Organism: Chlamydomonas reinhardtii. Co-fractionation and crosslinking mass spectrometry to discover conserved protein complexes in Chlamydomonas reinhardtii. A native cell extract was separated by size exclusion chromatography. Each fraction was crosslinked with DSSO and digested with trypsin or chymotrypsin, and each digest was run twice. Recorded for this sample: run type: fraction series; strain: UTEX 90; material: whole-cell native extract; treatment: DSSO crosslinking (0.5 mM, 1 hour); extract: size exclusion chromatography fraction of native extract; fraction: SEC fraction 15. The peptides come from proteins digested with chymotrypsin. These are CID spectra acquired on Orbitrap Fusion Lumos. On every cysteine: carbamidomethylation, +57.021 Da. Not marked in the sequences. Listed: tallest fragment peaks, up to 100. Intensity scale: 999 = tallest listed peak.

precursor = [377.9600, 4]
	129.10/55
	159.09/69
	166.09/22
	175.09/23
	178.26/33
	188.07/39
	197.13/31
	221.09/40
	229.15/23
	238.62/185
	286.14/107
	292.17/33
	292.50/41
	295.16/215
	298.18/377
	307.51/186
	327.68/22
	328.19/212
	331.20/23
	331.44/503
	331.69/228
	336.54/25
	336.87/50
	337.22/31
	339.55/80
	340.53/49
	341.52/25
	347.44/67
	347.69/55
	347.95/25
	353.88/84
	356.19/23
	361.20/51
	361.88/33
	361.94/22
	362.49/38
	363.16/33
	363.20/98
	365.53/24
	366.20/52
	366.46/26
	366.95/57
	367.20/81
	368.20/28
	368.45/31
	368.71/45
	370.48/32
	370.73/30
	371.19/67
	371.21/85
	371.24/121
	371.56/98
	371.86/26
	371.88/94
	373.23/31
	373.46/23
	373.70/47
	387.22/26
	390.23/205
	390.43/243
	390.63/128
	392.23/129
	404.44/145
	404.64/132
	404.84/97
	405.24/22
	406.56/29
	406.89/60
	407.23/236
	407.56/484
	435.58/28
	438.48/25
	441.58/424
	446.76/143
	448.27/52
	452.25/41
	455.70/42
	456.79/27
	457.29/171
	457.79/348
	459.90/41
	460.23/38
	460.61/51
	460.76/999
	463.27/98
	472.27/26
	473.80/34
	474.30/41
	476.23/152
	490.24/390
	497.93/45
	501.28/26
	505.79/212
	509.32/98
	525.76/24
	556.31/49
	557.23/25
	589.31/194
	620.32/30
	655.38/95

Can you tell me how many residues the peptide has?
Peptide length = 12 residues.

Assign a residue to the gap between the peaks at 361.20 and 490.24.
Observed difference: 129.04. Matching residue: glutamate (E). Residue mass: 129.04.

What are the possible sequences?
RITARGQHVERW
Estimated probability: 99%

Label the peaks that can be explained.
361.20 y2 +RW | 490.24 y3 +E | 589.31 y4 +V | 295.16 y4++ | 620.32 y10++ | 371.24 b3 +RIT | 392.23 b7++ | 460.76 b8++ +H | 307.51 b8+++ | 340.53 b9+++ +V | 435.58 b11+++ +ER | 525.76 y8-NH3++ | 452.25 b8-NH3++ | 373.46 precursor-H2O++++ | 373.70 precursor-NH3++++ | 159.09 Imm-W

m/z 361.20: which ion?
For m/z 361.20, the assignment is y2: the last 2 residues (RW), charge 1+.

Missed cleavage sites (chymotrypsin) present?
Count: 0.

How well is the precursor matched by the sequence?
The calculated value is m/z 377.9603, and the resulting error is -0.7 ppm.

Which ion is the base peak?
At m/z 460.76: b8++, corresponding to the first 8 residues (RITARGQH), charge 2+.